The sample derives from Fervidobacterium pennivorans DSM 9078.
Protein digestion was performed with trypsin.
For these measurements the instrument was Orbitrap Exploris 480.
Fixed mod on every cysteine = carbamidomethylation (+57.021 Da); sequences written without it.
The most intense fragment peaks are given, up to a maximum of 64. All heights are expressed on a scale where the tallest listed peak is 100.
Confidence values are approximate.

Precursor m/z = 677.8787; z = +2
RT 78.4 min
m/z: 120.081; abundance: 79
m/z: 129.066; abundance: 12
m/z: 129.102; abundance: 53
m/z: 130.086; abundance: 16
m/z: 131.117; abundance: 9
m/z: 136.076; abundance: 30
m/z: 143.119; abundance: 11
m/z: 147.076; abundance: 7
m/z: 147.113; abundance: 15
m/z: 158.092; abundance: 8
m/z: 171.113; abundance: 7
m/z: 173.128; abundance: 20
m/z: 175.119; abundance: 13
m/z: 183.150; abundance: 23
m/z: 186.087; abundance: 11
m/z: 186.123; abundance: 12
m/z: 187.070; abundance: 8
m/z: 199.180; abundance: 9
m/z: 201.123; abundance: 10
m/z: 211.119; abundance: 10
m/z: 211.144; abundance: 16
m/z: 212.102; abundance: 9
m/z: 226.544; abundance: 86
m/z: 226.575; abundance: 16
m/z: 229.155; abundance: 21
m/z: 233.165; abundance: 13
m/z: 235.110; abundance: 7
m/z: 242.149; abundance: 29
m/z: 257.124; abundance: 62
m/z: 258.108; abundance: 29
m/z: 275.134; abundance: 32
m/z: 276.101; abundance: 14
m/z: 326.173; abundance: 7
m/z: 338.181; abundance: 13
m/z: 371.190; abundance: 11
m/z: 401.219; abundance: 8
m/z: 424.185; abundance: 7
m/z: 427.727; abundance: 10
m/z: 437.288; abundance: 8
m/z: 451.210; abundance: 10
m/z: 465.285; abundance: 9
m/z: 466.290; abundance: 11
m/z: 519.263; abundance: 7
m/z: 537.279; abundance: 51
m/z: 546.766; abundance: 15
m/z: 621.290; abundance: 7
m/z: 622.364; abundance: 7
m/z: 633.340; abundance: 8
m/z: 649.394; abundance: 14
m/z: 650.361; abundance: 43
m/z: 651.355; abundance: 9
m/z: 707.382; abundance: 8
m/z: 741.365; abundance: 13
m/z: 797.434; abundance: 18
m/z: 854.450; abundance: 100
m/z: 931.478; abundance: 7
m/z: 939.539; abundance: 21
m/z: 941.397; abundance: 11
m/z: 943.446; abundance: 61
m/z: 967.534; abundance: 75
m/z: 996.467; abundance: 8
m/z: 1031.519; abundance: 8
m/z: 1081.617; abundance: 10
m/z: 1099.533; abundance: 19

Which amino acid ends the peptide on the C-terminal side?
Residue: alanine (A).

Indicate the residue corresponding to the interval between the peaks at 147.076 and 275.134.
The spacing comes out at 128.058. That corresponds to glutamine (Q), residue mass 128.059.

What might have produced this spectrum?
{"ISHQAIFGIIQGA": "very high"}

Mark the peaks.
120.081 imm. F, 129.066 y2-H2O, 147.076 y2, 173.128 a2, 201.123 b2, 257.124 y3-H2O, 258.108 y3-NH3, 275.134 y3, 338.181 b3, 371.190 y4-NH3, 427.727 b8++, 519.263 b5-H2O, 537.279 b5, 622.364 a6, 633.340 b6-NH3, 650.361 b6, 797.434 b7, 854.450 b8, 939.539 a9, 967.534 b9